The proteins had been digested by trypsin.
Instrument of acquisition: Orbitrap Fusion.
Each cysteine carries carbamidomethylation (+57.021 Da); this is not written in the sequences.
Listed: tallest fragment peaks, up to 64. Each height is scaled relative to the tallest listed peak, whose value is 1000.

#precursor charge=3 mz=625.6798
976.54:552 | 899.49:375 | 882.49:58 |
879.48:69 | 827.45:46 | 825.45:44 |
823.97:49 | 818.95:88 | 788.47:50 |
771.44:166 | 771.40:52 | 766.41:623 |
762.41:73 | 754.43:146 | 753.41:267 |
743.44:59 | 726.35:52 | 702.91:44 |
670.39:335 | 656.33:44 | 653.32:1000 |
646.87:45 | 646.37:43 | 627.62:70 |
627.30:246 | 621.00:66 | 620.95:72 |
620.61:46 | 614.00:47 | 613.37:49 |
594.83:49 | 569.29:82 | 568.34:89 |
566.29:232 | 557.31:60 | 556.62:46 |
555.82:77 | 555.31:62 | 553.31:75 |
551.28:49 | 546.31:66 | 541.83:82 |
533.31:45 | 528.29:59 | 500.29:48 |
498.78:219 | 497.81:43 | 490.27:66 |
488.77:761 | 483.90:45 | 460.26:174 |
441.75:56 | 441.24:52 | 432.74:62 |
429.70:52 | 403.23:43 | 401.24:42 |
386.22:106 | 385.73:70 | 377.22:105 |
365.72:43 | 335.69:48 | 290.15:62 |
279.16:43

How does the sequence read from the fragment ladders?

For the precursor at m/z 625.6798 in charge state 3+, the neutral mass is 1874.018 Da.

y series read C-terminus first; origin at water plus a proton (19.018):
y2 290.15: +271.13 = possibly D + R (order not shown)
y3 403.23: +113.08 = L/I
y4 566.29: +163.06 = Y
y5 653.32: +87.03 = S
y6 766.41: +113.09 = L/I
y7 879.48: +113.07 = L/I
y8 976.54: +97.06 = P
Gap from the last y ion to MH+: 898.48 = an unread stretch

b series (read from the N-terminus; start 1.007, a proton):
b ion 460.26: +459.25 = an unread stretch
b ion 557.31: +97.05 = P
b ion 670.39: +113.08 = L/I
b ion 771.44: +101.05 = T
b ion 899.49: +128.05 = Q

Reading, N- to C-terminus: <459.25>PLTQPLLSYL<271.13> (unresolved stretches are given as masses). L = Leu or Ile.

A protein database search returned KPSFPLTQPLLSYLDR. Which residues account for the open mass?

The gap of 459.25 is KPSF, calculated 459.248.
The gap of 271.13 is DR, calculated 271.128.
Peptide mass: 1874.030 Da (calculated).

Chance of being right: 99%
Interpreted peaks: b5(2+) (279.16) | y2 (290.15) | b6(2+) (335.69) | b7-H2O(2+) (377.22) | b7(2+) (386.22) | y3 (403.23) | b8-H2O(2+) (441.24) | b8-NH3(2+) (441.75) | b4 (460.26) | y8(2+) (488.77) | b9-NH3(2+) (490.27) | b9(2+) (498.78) | b10-H2O(2+) (546.31) | b5 (557.31) | y4 (566.29) | b12-H2O(2+) (646.37) | b12-NH3(2+) (646.87) | y5 (653.32) | b6 (670.39) | a7 (743.44) | y6 (766.41) | b7 (771.44) | y14(2+) (825.45) | y7 (879.48) | b8 (899.49) | y8 (976.54)